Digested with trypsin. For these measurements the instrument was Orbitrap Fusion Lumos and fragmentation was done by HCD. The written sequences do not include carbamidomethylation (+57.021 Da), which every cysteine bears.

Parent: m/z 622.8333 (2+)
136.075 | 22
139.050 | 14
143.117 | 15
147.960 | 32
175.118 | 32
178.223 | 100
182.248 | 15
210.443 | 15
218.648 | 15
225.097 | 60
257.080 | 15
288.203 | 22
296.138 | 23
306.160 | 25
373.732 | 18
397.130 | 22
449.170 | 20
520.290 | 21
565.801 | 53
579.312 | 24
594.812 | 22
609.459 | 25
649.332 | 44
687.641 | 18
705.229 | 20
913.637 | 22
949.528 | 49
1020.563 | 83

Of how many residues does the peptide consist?
The peptide has 10 residues.

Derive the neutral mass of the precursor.
Taking the proton mass 1.00728 off the m/z and then multiplying by 2 gives 1243.652 Da.

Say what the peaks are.
175.118 = y1, 225.097 = b2, 288.203 = y2, 296.138 = b3, 579.312 = y9++, 949.528 = y7, 1020.563 = y8

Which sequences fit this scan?
SHACFQIILR (confident)